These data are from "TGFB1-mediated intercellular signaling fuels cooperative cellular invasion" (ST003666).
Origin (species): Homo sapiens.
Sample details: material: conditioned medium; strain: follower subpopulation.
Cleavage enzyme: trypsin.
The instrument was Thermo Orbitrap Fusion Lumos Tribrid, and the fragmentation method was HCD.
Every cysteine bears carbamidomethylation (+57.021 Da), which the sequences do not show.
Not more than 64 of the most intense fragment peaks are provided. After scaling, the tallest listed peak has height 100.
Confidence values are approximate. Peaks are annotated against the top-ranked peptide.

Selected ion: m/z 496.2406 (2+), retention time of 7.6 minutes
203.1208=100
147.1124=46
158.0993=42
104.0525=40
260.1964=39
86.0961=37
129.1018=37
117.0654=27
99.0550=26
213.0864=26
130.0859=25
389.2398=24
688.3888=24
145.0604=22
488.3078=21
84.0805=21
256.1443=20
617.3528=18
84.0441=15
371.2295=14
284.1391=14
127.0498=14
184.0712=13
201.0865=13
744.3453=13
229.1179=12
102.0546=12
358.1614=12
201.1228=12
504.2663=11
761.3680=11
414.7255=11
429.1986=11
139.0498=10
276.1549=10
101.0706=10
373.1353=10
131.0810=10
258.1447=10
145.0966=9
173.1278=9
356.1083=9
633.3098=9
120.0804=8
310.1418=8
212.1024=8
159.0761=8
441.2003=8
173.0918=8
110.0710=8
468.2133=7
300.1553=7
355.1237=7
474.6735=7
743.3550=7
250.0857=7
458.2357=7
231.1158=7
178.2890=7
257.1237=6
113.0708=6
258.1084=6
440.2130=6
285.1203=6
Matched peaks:
mz,ion
147.1124,y(1)
276.1549,y(2)
389.2398,y(3)
504.2663,y(4)
633.3098,y(5)
761.3680,y(6)
231.1158,b(2)
129.1018,y(1)-H2O
130.0859,y(1)-NH3
258.1447,y(2)-H2O
371.2295,y(3)-H2O
743.3550,y(6)-H2O
744.3453,y(6)-NH3
203.1208,a(2)
355.1237,QED-H2O internal
358.1614,EDL internal
373.1353,QED internal
84.0441,E-H2O immonium
84.0805,K-NH3 immonium
86.0961,L/I immonium
101.0706,Q immonium
102.0546,E immonium
104.0525,M immonium
Hits: {"MVQEDLEK": "99%"}
Formula: C41H70N10O16S; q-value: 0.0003; Neutral mass: 990.467 Da; Cleavage: one end was not made by the enzyme